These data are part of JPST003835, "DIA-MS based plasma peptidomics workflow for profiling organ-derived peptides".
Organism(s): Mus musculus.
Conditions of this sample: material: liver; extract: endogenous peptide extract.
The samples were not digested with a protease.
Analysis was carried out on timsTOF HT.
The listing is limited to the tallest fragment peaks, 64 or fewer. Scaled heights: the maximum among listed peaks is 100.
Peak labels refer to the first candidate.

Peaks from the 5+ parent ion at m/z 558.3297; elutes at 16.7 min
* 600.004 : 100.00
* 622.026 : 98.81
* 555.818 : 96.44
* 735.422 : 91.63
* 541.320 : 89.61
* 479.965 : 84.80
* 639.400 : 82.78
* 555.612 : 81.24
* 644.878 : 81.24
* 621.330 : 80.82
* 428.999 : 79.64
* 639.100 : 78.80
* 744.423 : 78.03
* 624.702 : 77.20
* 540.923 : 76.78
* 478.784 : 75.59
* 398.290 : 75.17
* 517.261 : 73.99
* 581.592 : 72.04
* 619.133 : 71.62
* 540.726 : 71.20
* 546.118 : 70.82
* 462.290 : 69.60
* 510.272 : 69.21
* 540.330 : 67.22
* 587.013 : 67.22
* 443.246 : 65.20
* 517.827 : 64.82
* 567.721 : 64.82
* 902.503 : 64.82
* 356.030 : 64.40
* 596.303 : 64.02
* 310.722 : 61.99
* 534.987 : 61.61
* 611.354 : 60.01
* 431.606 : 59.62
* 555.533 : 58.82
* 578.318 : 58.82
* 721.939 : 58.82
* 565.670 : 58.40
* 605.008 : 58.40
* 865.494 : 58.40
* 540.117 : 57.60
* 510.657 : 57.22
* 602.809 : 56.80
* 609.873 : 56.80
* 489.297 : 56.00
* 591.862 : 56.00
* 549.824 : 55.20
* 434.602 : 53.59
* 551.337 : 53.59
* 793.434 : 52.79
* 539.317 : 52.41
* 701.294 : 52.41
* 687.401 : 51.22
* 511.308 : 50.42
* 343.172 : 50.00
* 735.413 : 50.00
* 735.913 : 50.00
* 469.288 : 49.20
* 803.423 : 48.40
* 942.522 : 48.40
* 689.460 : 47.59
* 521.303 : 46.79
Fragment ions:
y12^2 735.413
b9^2 539.317
b12^3 489.297
b14^2 865.494
y9-NH3^2 521.303
y12^2+i 735.913
Assignment: HLRKLEKDGKIFYTTTPVKKWKA (confidence 60%)
Measured neutral mass: 2786.612 Da